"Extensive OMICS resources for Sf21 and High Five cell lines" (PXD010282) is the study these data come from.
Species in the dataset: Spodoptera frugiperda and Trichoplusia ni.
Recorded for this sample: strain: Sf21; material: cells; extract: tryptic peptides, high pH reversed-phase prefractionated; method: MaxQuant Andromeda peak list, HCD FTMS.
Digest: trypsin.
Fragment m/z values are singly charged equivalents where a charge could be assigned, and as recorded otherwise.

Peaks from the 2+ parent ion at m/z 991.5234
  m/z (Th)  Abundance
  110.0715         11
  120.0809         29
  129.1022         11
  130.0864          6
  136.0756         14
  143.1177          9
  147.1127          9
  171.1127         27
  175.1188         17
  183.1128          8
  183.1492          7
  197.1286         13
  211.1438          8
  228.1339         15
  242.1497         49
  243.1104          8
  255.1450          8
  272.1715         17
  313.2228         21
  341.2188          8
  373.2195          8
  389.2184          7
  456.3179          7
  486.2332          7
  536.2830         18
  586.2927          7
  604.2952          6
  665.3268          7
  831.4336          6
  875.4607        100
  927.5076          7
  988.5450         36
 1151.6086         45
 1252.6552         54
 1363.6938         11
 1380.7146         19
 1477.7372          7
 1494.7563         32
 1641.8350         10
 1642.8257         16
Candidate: LGAVFNQTYLPLEYTPR [99%]
Mods: none
Elemental formula: C93H140N22O26
Calculated mass: 1981.0309 Da
Matched intensity: 87%
Bonds covered: 14 of 16
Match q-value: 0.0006
Identified fragments: {"175.1188": "y1", "272.1715": "y2", "373.2195": "y3", "536.2830": "y4", "665.3268": "y5", "875.4607": "y7", "988.5450": "y8", "1151.6086": "y9", "1252.6552": "y10", "1380.7146": "y11", "1494.7563": "y12", "1641.8350": "y13", "171.1127": "b2", "242.1497": "b3", "341.2188": "b4", "831.4336": "b8", "255.1450": "y2-NH3", "1363.6938": "y11-NH3", "1477.7372": "y12-NH3", "143.1177": "a2", "313.2228": "a4", "183.1492": "internal-LP-CO", "211.1438": "internal-LP", "228.1339": "internal-GAV", "243.1104": "internal-NQ", "604.2952": "internal-PLEYT", "120.0809": "imm. F", "136.0756": "imm. Y", "1642.8257": "y13 13C"}